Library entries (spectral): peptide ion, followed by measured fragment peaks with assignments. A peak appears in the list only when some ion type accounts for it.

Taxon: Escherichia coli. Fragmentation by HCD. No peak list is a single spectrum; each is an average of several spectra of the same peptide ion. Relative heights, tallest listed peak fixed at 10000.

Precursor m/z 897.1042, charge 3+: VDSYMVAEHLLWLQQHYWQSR
215.10 (7660) "b2"
284.12 (8699) "b3-H2O"
302.13 (5668) "b3"
437.21 (7398) "int(VAEH)"
576.29 (7428) "y4"
739.35 (8623) "y5"
843.42 (4216) "b14++"
876.42 (8714) "y6"
962.49 (5149) "y14++"
998.01 (9355) "y15++"
1004.47 (8558) "y7"
1047.54 (8432) "y16++"
1113.06 (6157) "y17++"
1113.57 (10000) "y17++ isotope"
1132.54 (8043) "y8"
1245.61 (6571) "y9"
1431.69 (8290) "y10"
1544.77 (5512) "y11"
Est. probability: 0.99

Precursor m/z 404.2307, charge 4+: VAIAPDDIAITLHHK
129.10 (2821) "y1-H2O"
130.09 (1528) "y1-NH3"
143.12 (3671) "a2"
147.11 (2172) "y1"
171.11 (6011) "b2"
201.12 (6471) "int(DI-CO)"
213.09 (2645) "int(PD)"
229.12 (2265) "int(DI)"
247.13 (716) "int(HH-CO)"
251.15 (774) "int(LH)"
256.17 (1316) "int(AIA)"
266.16 (3540) "y2-H2O"
268.17 (1064) "int(AIT-H2O)"
275.13 (3291) "int(HH)"
284.12 (883) "int(APD)"
284.17 (4709) "y2"
284.20 (7410) "b3"
286.18 (841) "int(AIT)"
300.16 (1130) "int(DIA)"
309.18 (753) "y5-H2O++"
318.19 (1948) "y5++"
327.24 (1724) "a4"
328.11 (7898) "int(PDD)"
344.14 (640) "int(DDI)"
352.20 (2939) "int(TLH)"
355.23 (5753) "b4"
365.72 (622) "y6-H2O++"
374.73 (1723) "y6++"
388.21 (651) "y10+++"
399.15 (2995) "int(APDD)"
401.24 (1050) "y7-H2O++"
410.25 (3237) "y7++"
421.23 (3953) "y3"
489.26 (1546) "int(TLHH)"
534.32 (2143) "y4"
617.35 (1394) "y5-H2O"
635.36 (10000) "y5"
682.34 (760) "b7"
748.45 (2297) "y6"
819.48 (2665) "y7"
Est. probability: 0.99